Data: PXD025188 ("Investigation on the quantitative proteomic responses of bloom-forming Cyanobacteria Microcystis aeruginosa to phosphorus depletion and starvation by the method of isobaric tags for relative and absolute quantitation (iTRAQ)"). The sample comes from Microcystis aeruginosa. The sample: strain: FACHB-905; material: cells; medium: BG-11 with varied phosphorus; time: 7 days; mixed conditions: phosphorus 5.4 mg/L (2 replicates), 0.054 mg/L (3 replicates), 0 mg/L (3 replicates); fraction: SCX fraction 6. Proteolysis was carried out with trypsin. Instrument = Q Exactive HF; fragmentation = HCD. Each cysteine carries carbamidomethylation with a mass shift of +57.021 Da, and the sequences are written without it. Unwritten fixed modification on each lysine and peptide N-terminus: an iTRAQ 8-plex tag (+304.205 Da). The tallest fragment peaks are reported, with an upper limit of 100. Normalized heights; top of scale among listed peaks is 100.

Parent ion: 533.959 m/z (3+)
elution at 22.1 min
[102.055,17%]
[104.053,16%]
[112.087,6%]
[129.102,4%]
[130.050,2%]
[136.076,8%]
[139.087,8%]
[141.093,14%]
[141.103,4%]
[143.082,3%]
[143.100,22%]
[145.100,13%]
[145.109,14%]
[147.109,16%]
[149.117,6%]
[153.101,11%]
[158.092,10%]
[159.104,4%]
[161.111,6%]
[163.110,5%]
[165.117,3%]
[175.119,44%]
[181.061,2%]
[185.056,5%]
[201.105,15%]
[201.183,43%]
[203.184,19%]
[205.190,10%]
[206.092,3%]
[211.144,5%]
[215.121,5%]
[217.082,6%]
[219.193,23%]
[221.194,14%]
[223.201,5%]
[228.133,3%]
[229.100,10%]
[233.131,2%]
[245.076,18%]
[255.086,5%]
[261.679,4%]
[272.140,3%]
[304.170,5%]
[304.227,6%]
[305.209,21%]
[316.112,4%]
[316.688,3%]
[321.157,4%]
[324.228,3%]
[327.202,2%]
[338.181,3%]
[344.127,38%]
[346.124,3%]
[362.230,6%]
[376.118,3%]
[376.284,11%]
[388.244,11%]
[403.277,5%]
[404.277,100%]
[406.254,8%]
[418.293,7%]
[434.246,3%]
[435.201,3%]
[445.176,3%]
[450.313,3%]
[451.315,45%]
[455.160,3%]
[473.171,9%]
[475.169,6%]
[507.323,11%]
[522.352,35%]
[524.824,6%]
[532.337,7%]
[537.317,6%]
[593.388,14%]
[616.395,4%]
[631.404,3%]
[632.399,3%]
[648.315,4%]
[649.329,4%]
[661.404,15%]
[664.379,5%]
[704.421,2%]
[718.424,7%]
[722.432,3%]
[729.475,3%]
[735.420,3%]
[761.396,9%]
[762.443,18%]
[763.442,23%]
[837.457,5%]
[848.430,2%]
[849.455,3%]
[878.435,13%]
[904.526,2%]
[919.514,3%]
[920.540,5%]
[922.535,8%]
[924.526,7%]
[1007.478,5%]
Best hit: VMPMDEAAK
Probability: 0.99
Alternatives: none found
Theoretical neutral mass: 1598.8622 Da
Intensity explained: 35%
Cleavages seen: 6 of 8
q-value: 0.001
Protein: Adenosylhomocysteinase (ahcY, B0JWW0)
Precursor neutral mass: 1598.855 Da
Peak labels: immonium E 102.055, immonium M 104.053, y2^2+ 261.679, tag ion 305.209, internal DEA 316.112, internal PMD 344.127, internal MDE 376.118, a1 376.284, b1 404.277, y1 451.315, a2 507.323, y2 522.352, y3 593.388, y4-H2O 704.421, y4 722.432, y5 837.457, b5 878.435, b6 1007.478